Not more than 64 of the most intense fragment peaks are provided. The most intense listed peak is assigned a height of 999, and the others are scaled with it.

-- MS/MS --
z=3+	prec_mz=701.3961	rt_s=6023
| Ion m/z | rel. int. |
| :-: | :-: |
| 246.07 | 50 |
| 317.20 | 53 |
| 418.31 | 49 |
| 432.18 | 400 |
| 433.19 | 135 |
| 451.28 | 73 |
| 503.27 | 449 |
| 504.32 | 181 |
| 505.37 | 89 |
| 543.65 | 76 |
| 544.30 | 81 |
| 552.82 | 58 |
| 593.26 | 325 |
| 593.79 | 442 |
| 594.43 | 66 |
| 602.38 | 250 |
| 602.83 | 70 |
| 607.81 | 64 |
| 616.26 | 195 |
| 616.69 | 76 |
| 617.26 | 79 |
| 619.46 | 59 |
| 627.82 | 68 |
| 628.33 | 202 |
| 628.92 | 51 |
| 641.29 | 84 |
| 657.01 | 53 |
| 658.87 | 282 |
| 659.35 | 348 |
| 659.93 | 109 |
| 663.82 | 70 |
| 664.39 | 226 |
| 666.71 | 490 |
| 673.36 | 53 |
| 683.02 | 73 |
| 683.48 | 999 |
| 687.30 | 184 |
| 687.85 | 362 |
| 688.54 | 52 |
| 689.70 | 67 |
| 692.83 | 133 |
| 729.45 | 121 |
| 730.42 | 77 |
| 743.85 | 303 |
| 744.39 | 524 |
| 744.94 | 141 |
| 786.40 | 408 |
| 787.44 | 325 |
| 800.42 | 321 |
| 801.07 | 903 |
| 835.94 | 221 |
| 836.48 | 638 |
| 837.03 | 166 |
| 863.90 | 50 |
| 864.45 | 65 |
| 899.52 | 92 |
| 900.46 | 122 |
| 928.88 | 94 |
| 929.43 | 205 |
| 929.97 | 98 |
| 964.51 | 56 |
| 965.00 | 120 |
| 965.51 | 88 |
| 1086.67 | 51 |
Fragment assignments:
ion	m/z
y2	246.07
y3	317.20
y4	432.18
y5	503.27
y6	616.26
y7	729.45
y8	786.40
y9	899.52
y12 2+	607.81
b1	418.31
b3	602.38
b4	673.36
b10 2+	659.35
b11 2+	687.85
b12 2+	744.39
b13 2+	800.42
b14 2+	836.48
b16 2+	929.43
b17 2+	965.00
b9-H2O 2+	593.26
y4 isotope	433.19
y5 isotope	504.32
Best candidate: (tmtpro)-LSPAQSESVLGLLADAAR
Match probability: 99%
Not ruled out: none found
Mass error: -1.9 ppm; Matched intensity: 43%; Bond coverage: 13 of 17; Observed mass: 2101.166 Da; Order not fixed by the main ion series: S2-P3, Q5-S6, E7-V9

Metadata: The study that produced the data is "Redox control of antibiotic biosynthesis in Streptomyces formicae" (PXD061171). The sample was prepared from Streptomyces formicae. Sample details: material: whole-cell biomass; medium: SFM agar; time: 5 days growth. The proteins were cleaved with trypsin. MS/MS on Orbitrap Eclipse, fragmentation by CID. Low-resolution MS/MS; allow 0.5 m/z on fragment masses.